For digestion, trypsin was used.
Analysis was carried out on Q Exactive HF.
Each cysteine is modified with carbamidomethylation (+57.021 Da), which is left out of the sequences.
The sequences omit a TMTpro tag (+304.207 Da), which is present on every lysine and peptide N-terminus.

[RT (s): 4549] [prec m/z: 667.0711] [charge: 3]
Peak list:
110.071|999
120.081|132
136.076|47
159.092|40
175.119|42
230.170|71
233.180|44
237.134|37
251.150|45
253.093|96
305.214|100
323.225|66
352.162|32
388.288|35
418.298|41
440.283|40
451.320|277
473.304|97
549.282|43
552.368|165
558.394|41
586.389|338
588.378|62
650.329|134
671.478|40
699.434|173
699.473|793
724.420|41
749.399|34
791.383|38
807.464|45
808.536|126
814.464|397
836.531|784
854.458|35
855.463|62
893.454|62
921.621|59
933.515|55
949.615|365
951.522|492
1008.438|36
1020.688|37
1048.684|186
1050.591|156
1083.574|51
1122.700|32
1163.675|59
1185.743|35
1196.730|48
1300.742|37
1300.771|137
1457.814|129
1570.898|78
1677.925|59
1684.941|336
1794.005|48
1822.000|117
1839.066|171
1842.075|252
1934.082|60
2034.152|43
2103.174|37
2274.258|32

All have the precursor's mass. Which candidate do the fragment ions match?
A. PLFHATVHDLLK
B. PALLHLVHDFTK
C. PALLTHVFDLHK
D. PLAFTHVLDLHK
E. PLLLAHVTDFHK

PALLHLVHDFTK, choice B. Matched b and y fragment ions: 1 for A, 17 for B, 6 for C, 3 for D and 6 for E.

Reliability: firm, 99%
Peak identities:
  451.320 y1
  552.368 y2
  699.434 y3
  814.464 y4
  951.522 y5
  1050.591 y6
  1163.675 y7
  1300.742 y8
  473.304 b2
  586.389 b3
  699.473 b4
  836.531 b5
  949.615 b6
  1048.684 b7
  1185.743 b8
  1300.771 b9
  724.420 b10++
  933.515 y5-H2O
  558.394 a3
  671.478 a4
  808.536 a5
  921.621 a6
  1020.688 a7
  237.134 int. VH
  251.150 int. LH
  253.093 int. HD
  352.162 int. VHD
  110.071 Imm-H
  120.081 Imm-F
  305.214 intact tag